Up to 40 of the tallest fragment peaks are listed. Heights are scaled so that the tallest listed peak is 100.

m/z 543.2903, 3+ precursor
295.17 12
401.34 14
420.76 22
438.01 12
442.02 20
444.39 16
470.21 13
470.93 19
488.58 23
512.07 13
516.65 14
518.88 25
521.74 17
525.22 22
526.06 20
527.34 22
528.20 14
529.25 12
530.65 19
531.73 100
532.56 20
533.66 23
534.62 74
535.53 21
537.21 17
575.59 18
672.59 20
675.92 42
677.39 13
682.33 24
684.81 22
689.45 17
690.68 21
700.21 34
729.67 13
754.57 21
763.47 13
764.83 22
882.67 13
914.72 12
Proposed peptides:
- FIDHLQQGNSSLLR	0.99
PTMs: none; Elemental formula: C71H114N22O22; Monoisotopic mass: 1626.8478 Da; Mass error: +0.8 ppm; Backbone bonds with an ion: 7 of 13; Protein: DEAD-box RNA helicase (SELMODRAFT_168957, D8QQR1); Protein positions: 264-277; Organism: Selaginella moellendorffii; Order not fixed by the main ion series: F1-I2, D3-Q6, L12-R14
Assignments:
401.34 y3
488.58 y4
575.59 y5
689.45 y6
438.01 y8++
684.81 y12++
754.57 b6
882.67 b7
442.02 b7++
527.34 b9++

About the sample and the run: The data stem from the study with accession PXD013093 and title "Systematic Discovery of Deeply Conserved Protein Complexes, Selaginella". The sample is from Selaginella moellendorffii. The sample: run type: fraction series; material: green tissue; extract: native protein extract, size exclusion chromatography; fraction: SEC fraction 03. Protease: trypsin. The experiment used Orbitrap Fusion Lumos as its mass spectrometer. The fragment scans are low resolution (about ±0.5 m/z).